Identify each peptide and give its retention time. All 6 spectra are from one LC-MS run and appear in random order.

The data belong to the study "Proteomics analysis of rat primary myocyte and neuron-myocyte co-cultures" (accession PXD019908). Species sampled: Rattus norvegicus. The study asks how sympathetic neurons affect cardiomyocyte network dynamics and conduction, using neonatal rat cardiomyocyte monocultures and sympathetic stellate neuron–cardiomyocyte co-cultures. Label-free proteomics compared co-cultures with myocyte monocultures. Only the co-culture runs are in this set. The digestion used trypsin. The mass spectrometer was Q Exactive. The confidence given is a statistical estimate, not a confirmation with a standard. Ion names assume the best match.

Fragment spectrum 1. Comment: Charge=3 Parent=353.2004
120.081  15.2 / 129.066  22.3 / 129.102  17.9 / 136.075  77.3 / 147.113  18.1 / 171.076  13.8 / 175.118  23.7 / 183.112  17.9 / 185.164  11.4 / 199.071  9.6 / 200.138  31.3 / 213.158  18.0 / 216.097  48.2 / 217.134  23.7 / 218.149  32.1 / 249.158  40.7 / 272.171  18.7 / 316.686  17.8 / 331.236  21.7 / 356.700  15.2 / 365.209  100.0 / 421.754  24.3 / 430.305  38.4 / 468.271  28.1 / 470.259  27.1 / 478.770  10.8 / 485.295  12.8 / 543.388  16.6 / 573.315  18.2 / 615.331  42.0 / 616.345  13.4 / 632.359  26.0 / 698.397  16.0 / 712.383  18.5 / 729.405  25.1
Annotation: 175.118 (y1) | 272.171 (y2) | 485.295 (y4) | 632.359 (y5) | 316.686 (y5 2+) | 729.405 (y6) | 365.209 (y6 2+) | 421.754 (y7 2+) | 478.770 (y8 2+) | 216.097 (b2) | 468.271 (y4-NH3) | 615.331 (y5-NH3) | 712.383 (y6-NH3) | 356.700 (y6-NH3 2+) | 470.259 (y8-NH3 2+) | 199.071 (b2-NH3) | 120.081 (Imm-F)
Match: TNLPFGRPR
Conf.: 99%
RT: 54.4 min

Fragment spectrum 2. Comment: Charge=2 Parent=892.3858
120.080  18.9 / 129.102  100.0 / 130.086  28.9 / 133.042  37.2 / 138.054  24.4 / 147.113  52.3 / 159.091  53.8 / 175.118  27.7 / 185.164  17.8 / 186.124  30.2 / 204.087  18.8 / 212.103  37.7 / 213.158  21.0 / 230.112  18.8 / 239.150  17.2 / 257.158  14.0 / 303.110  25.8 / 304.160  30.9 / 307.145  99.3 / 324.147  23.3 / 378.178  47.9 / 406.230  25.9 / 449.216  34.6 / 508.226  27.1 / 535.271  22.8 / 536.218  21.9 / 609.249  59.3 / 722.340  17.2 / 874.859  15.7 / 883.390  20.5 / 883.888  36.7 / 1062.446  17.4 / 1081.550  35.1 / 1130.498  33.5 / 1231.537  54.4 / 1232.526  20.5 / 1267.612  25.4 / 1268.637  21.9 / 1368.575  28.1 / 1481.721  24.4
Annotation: 147.113 (y1) | 307.145 (y2) | 378.178 (y3) | 449.216 (y4) | 609.249 (y5) | 722.340 (y6) | 1130.498 (y9) | 1231.537 (y10) | 1368.575 (y11) | 230.112 (b2) | 1062.446 (b8) | 129.102 (y1-H2O) | 130.086 (y1-NH3) | 212.103 (b2-H2O) | 536.218 (b4-NH3) | 883.390 (p-H2O 2+) | 883.888 (p-NH3 2+) | 303.110 (C[+57.0215]AA internal) | 324.147 (WH internal) | 120.080 (Imm-F) | 133.042 (Imm-C(cam)) | 159.091 (Imm-W)
Match: QTWHTTC[+57.0215]FIC[+57.0215]AAC[+57.0215]K
Conf.: 99%
RT: 66.3 min

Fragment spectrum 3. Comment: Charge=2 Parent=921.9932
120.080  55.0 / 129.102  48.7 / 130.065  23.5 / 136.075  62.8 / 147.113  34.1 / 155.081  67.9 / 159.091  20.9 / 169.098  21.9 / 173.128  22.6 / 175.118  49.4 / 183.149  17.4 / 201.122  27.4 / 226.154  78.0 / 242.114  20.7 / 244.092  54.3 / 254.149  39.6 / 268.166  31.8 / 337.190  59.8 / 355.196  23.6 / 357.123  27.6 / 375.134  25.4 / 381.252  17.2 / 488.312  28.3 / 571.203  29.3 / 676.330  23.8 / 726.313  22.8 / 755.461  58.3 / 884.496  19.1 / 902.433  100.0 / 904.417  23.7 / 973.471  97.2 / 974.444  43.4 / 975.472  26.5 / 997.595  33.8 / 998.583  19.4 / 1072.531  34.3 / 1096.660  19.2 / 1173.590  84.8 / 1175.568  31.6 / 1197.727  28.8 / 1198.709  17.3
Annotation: 147.113 (y1) | 488.312 (y4) | 755.461 (y7) | 884.496 (y8) | 997.595 (y9) | 1096.660 (y10) | 1197.727 (y11) | 244.092 (b2) | 375.134 (b3) | 129.102 (y1-H2O) | 357.123 (b3-H2O) | 268.166 (PAV internal) | 381.252 (PAVI internal)
Match: ENMASLTVLEPAVIVEK
Conf.: 99%
RT: 100.8 min

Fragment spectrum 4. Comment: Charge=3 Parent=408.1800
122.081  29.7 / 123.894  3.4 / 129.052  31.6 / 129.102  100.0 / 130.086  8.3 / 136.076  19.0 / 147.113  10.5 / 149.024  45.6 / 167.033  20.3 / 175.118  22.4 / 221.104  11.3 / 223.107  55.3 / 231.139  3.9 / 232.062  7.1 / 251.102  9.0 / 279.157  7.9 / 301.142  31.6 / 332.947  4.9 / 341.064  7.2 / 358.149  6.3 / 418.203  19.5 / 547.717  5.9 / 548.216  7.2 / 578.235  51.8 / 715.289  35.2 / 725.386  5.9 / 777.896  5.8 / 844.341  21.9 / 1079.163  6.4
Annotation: 175.118 (y1) | 418.203 (y3) | 578.235 (y4) | 715.289 (y5) | 358.149 (y5 2+) | 844.341 (y6) | 547.717 (y8 2+) | 136.076 (Imm-Y) | 548.216 (y8 2+ M+1)
Match: KSYEHC[+57.0215]NER
Conf.: 99%
RT: 17.3 min

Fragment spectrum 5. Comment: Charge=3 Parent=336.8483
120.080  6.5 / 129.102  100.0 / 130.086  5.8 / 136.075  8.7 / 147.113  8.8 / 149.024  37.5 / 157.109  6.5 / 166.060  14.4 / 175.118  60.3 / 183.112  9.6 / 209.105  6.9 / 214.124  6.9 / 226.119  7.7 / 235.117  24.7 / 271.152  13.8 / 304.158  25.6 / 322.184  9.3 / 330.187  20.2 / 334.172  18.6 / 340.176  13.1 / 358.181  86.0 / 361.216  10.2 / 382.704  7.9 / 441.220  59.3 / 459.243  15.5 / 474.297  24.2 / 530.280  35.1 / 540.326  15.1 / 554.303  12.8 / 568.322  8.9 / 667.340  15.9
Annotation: 175.118 (y1) | 304.158 (y2) | 441.220 (y3) | 554.303 (y4) | 271.152 (b2) | 358.181 (b3) | 568.322 (b5) | 157.109 (y1-H2O) | 340.176 (b3-H2O) | 330.187 (a3) | 540.326 (a5)
Match: RNSPLHER
Conf.: 99%
RT: 22.9 min

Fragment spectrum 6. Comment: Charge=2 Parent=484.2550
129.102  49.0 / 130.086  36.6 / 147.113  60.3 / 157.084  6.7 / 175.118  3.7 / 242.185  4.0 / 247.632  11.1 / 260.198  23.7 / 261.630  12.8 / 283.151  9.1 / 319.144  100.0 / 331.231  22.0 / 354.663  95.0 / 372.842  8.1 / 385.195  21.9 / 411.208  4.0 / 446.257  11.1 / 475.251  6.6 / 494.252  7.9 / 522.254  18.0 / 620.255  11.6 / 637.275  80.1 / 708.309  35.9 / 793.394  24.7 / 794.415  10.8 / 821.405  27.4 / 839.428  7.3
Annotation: 147.113 (y1) | 260.198 (y2) | 331.231 (y3) | 446.257 (y4) | 385.195 (b5) | 522.254 (b6) | 261.630 (b6 2+) | 637.275 (b7) | 319.144 (b7 2+) | 708.309 (b8) | 354.663 (b8 2+) | 821.405 (b9) | 411.208 (b9 2+) | 129.102 (y1-H2O) | 130.086 (y1-NH3) | 242.185 (y2-H2O) | 793.394 (y9-H2O) | 620.255 (b7-NH3) | 475.251 (p-H2O 2+)
Match: RGGGGHDALK
Conf.: 99%
RT: 18.6 min